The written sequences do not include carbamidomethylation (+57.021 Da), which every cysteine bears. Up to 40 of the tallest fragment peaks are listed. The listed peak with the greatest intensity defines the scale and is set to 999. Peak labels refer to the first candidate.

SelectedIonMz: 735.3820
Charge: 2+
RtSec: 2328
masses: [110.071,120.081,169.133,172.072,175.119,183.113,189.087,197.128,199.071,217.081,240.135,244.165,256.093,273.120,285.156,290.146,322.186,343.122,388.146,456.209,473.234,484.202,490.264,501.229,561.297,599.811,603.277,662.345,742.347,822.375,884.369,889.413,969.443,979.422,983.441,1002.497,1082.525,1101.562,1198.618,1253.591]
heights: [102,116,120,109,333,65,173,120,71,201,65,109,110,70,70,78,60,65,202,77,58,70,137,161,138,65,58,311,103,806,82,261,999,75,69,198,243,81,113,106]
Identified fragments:
- y1, 175.12
- y6, 742.35
- y7, 889.41
- y8, 1002.50
- y9, 1101.56
- y10, 1198.62
- y10^2, 599.81
- b2-H2O, 183.11
- a3, 244.17
- immonium H, 110.07
- immonium F, 120.08
Sequence: LSAPVIFSDEVHR, 0.90
PTMs: none; Chemical formula: C66H104N18O20; Share of listed intensity explained: 24%; Bond coverage: 6 of 12; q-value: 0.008; Protein's organism: Bos taurus; Measured neutral mass: 1468.749 Da
Likely co-fragmented peptide: DTGNLFCTASIDR (2+, m/z 735.34): b2 217.08, y2 290.15, b4 388.15, y4 490.26, b5 501.23, y5 561.30, y6 662.35, y7 822.38, y8 969.44, y9 1082.53, y11 1253.59

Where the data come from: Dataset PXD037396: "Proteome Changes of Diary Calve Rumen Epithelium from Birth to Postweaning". The biological source of the sample is Bos taurus. Sample conditions: strain: Holstein; material: rumen epithelium. enzyme=trypsin. Instrument: Q Exactive HF, HCD.